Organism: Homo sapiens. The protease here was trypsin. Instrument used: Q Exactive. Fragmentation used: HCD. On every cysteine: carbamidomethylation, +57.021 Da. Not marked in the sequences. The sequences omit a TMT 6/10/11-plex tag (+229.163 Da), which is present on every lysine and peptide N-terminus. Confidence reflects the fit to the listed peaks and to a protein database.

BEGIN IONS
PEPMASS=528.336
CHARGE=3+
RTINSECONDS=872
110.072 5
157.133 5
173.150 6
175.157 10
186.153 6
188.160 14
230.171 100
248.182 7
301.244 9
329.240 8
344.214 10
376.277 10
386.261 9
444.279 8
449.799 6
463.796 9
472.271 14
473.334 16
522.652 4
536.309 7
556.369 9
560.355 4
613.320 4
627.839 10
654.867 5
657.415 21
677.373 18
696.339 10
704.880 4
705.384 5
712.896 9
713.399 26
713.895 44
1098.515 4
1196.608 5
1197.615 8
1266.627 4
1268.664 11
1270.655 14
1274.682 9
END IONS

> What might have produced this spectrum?
NQPKPSPK - 99%

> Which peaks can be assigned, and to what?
{"376.28": "y1", "473.33": "y2", "560.36": "y3", "657.42": "y4", "556.37": "y6++", "344.21": "b1", "472.27": "b2", "463.80": "b4++", "444.28": "a2", "230.17": "intact tag"}

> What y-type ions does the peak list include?
y1, y2, y3, y4 and y6.

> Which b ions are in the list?
b1, b2 and b4.

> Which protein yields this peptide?
Alpha-2-macroglobulin receptor-associated protein (LRPAP1, P30533), residues 40 to 47.